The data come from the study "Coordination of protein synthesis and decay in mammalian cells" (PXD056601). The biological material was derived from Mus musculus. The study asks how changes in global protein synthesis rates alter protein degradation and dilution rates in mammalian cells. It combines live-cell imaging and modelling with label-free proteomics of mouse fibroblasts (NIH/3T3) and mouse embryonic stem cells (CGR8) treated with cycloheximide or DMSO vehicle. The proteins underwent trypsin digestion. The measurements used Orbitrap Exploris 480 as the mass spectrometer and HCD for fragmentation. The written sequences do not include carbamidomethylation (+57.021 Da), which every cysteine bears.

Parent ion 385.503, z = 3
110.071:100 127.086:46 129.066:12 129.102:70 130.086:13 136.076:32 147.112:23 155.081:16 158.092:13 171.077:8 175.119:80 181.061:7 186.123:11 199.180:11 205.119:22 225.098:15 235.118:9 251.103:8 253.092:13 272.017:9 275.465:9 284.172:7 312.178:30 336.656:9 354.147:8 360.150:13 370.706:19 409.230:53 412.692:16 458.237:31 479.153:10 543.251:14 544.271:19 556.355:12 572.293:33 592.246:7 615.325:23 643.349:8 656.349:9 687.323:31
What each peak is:
* 110.071 = imm(H)
* 136.076 = imm(Y)
* 158.092 = y1-NH3
* 175.119 = y1
* 205.119 = y3(2+)
* 225.098 = internal-SH
* 235.118 = internal-PH
* 253.092 = internal-HD
* 275.465 = y6(3+)
* 312.178 = y2
* 409.230 = y3
* 412.692 = y6(2+)
* 572.293 = y4
* 687.323 = y5
Putative peptide: NESHDYPHR
Chance of being right: 99%
PTMs: none
Formula: C48H67N17O17
Calculated monoisotopic mass: 1153.4901 Da
Explained intensity: 52%
Bonds covered: 6 of 8
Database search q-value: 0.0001
From protein: Tyrosine-protein phosphatase non-receptor type 2 (Ptpn2, Q06180)
Residues: 27-35
Species: Mus musculus
Stretches of unproven order: N1-S3